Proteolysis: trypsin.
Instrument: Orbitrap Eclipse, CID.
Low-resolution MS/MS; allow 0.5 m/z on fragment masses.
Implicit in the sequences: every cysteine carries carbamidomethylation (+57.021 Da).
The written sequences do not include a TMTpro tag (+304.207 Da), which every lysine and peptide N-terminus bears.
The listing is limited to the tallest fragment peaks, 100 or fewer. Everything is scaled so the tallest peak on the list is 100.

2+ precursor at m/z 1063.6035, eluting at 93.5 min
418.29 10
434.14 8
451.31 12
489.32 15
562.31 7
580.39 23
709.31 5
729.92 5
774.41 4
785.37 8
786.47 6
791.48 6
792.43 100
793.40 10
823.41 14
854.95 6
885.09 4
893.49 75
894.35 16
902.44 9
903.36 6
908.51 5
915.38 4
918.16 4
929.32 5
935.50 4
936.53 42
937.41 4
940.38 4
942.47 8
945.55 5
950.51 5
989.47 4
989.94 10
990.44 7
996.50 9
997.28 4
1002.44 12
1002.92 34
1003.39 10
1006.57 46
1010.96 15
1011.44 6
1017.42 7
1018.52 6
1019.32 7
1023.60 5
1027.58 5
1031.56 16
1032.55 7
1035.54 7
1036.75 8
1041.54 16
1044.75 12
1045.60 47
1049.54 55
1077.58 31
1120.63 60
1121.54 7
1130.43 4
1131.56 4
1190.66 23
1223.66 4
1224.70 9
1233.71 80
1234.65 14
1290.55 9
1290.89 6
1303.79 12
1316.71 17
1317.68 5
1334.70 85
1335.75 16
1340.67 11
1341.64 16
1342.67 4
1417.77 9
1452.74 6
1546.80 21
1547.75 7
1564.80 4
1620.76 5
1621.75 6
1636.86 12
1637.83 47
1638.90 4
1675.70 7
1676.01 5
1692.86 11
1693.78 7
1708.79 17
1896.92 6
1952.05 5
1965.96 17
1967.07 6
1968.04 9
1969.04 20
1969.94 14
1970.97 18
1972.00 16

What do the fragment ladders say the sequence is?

Precursor neutral mass is 2125.192 Da (m/z 1063.6035, charge state 2+).

y series from the C-terminal end, starting value H2O + H+ (19.018):
y1 451.31: +432.29 = K(+304.21)
y2 580.39: +129.08 = E
y4 792.43: +212.04 = possibly D + P, or L/I + V
y5 893.49: +101.06 = T
y6 1006.57: +113.08 = L/I
y7 1077.58: +71.01 = A
y8 1190.66: +113.08 = L/I
y9 1303.79: +113.13 = L/I
y10 1417.77: +113.98 = N
y11 1564.80: +147.03 = F
y(n) 1692.86: +128.06 = possibly Q, or A + G
Final y -> MH+: 433.34 = E with the terminal +304.21

b ladder as read from the N-terminus, with a proton (1.007) as the base:
b(n) 823.41: +822.40 = a gap that this step does not resolve
b(n) 936.53: +113.12 = L/I
b(n) 1049.54: +113.01 = L/I
b(n) 1120.63: +71.09 = A
b(n) 1233.71: +113.08 = L/I
b(n) 1334.70: +100.99 = T
b(n) 1546.80: +212.10 = possibly D + P, or L/I + V
Whole peptide (MH+, less water) minus the last b ion: 561.39 = possibly E + K(+304.21)

So far the sequence reads E<gap 128.06>FNLLALT<gap 212.10>EK, with masses in place of the unread parts. Leu and Ile weigh the same, so both are written L.

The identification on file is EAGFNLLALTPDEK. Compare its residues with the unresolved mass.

AG weighs 128.059, for the gap of 128.06.
PD weighs 212.080, for the gap of 212.10.
The peptide's calculated mass is 2125.192 Da.

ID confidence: 0.99
What each peak is: 451.31 (y1+), 580.39 (y2+), 774.41 (y4-H2O+), 792.43 (y4+), 793.40 (y4+ 13C), 823.41 (b5+), 893.49 (y5+), 894.35 (y5+ 13C), 908.51 (a6+), 936.53 (b6+), 937.41 (b6+ 13C), 989.47 (y6-NH3+), 1006.57 (y6+), 1031.56 (b7-H2O+), 1049.54 (b7+), 1077.58 (y7+), 1120.63 (b8+), 1121.54 (b8+ 13C), 1190.66 (y8+), 1233.71 (b9+), 1234.65 (b9+ 13C), 1303.79 (y9+), 1316.71 (b10-H2O+), 1334.70 (b10+), 1335.75 (b10+ 13C), 1417.77 (y10+), 1546.80 (b12+), 1547.75 (b12+ 13C), 1564.80 (y11+), 1692.86 (y13+), 1693.78 (y13+ 13C)